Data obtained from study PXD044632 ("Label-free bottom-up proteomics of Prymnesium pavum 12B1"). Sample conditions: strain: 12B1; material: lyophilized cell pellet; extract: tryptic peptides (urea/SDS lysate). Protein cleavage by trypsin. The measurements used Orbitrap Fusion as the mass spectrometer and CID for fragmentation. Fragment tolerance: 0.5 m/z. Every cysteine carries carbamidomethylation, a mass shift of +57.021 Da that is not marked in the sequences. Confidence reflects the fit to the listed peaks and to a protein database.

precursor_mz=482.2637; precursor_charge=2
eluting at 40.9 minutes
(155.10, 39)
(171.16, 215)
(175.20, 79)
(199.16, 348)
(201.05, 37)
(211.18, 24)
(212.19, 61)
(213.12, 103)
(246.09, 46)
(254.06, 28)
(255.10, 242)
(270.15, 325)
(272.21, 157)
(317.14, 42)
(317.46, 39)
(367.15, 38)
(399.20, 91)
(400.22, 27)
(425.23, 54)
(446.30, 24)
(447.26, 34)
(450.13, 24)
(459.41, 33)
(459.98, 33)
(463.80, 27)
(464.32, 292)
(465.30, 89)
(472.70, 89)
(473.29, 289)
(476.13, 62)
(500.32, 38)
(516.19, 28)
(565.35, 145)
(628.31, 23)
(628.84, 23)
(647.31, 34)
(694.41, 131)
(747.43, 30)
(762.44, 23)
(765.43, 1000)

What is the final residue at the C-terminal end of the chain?
Arginine, R.

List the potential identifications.
VVAETFAAR (99%)

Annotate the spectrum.
a2 = 171.16, y1 = 175.20, b2 = 199.16, y2 = 246.09, b3 = 270.15, y3 = 317.14, b4 = 399.20, b4 13C = 400.22, y4-H2O = 446.30, y4-NH3 = 447.26, y4 = 464.32, y4 13C = 465.30, precursor-H2O++ = 473.29, b5 = 500.32, y5 = 565.35, b6 = 647.31, y6 = 694.41, y7-H2O = 747.43, y7 = 765.43

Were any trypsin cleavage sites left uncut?
No missed cleavages.

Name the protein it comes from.
Uncharacterized protein (AB1Y20_017885, A0AB34JN32), residues 70 to 78.